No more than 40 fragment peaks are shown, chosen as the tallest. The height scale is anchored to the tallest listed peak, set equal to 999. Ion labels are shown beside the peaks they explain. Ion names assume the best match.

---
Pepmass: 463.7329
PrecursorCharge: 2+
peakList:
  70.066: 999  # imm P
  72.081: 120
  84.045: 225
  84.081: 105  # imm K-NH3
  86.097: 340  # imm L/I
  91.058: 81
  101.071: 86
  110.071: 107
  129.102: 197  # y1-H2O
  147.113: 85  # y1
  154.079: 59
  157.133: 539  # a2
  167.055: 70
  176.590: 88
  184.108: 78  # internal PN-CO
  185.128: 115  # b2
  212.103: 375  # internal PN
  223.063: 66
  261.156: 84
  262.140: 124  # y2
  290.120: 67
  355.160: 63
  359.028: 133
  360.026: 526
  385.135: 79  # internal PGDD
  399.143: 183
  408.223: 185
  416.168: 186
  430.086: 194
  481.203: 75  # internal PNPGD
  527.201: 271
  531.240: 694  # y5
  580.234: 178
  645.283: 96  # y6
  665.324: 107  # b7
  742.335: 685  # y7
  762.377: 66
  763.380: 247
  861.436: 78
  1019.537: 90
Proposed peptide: AIPNPGDDK
Assignment confidence: confident, 99%
Mass error: +0.8 ppm; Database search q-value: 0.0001

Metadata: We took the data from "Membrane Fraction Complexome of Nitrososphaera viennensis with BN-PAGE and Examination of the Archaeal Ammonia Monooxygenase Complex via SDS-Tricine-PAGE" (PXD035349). Biological source: Nitrososphaera viennensis EN76. Recorded for this sample: strain: EN76; material: membrane fraction; medium: freshwater medium with ammonium chloride and pyruvate; setting: continuous bioreactor culture; extract: n-dodecyl-beta-D-maltoside solubilised membrane proteins, gel bands. The proteins were cleaved with trypsin. Data acquired on Q Exactive HF. Fragment peaks have been charge-reduced to 1+ wherever their charge could be determined.